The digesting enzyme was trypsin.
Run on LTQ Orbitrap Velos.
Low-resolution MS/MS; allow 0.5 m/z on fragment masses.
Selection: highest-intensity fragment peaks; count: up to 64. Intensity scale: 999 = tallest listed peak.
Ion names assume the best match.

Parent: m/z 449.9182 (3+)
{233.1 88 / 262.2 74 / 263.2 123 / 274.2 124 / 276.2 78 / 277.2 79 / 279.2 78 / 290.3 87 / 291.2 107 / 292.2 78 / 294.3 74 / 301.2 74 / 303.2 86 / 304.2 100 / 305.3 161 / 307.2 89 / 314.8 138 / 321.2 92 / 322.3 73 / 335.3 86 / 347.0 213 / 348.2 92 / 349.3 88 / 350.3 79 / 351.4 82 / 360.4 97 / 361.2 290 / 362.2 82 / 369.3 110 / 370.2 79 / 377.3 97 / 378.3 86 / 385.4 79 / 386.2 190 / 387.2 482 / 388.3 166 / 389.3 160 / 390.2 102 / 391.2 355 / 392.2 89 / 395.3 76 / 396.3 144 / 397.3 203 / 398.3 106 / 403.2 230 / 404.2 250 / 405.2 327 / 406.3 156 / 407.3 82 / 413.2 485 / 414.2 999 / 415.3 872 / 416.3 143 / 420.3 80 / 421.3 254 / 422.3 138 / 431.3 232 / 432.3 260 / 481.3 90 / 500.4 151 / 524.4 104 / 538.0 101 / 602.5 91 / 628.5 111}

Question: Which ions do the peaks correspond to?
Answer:
y2 +VR 274.2
y3 +I 387.2
y4 +L 500.4
y5 +Q 628.5
y9(2+) 524.4
y11(2+) +GV 602.5
b4 301.2
b11(2+) 538.0
b10(2+) or y8(2+) 481.3

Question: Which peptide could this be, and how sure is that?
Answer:
* GSGVSNFAQLIVR [99%]